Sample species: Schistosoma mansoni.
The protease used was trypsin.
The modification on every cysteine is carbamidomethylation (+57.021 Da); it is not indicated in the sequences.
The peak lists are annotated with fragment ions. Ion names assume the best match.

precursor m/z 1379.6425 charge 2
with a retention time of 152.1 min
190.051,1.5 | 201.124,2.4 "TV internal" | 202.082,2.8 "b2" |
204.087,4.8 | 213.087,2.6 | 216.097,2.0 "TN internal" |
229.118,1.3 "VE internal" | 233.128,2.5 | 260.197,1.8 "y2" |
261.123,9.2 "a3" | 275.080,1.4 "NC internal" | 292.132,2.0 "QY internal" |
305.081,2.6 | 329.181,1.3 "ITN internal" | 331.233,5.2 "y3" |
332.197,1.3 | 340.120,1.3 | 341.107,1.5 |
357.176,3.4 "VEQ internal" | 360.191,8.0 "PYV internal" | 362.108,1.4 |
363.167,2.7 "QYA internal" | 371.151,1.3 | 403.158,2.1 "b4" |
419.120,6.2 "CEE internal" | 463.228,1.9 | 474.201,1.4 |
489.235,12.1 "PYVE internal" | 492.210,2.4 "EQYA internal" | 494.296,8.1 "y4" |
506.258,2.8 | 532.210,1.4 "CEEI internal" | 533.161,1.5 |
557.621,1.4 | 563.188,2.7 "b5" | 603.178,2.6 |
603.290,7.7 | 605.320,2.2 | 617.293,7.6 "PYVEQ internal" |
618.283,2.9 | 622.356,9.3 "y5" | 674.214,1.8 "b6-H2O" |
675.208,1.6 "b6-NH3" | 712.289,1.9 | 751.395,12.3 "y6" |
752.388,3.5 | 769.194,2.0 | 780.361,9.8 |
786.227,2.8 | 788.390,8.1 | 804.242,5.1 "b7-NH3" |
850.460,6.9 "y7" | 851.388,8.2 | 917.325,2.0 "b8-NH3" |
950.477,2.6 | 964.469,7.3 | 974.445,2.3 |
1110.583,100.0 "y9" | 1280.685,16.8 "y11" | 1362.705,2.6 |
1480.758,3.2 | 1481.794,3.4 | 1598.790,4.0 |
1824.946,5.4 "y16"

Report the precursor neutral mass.
Taking the proton mass 1.00728 off the m/z and then multiplying by 2 gives 2757.270 Da.

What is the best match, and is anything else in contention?
#1 SNSNCEEITNETVGIPYVEQYALK: 99%